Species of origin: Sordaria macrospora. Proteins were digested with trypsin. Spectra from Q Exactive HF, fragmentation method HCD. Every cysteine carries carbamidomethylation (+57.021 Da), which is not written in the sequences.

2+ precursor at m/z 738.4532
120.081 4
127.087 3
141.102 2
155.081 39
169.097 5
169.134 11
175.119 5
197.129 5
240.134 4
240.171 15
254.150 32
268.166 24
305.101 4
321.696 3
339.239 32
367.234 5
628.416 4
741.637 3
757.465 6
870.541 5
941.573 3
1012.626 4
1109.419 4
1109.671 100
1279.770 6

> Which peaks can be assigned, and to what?
* 175.12 = y1 +R
* 628.42 = y5
* 757.47 = y6 +E
* 870.54 = y7 +I
* 941.57 = y8 +A
* 1012.63 = y9 +A
* 1109.67 = y10 +P
* 1279.77 = y12 +GL
* 197.13 = b2 +VP
* 254.15 = b3 +G
* 367.23 = b4 +L
* 169.13 = a2
* 339.24 = a4
* 127.09 = int(PG-CO)
* 141.10 = int(PA-CO)
* 155.08 = int(PG)
* 169.10 = int(PA)
* 240.13 = int(PAA)
* 268.17 = int(PGL)

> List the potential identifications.
VPGLPAAIENIILR (prob. 99%)

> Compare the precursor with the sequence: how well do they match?
The error is +3.2 ppm, given a calculated m/z of 738.4509.

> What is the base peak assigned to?
Peak m/z 1109.671 -> y10: the last 10 residues (PAAIENIILR), charge 1+.

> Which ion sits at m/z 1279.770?
mz=1279.770; ion=y12; description=the last 12 residues (GLPAAIENIILR), charge 1+

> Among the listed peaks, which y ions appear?
y1, y5, y6, y7, y8, y9, y10 and y12.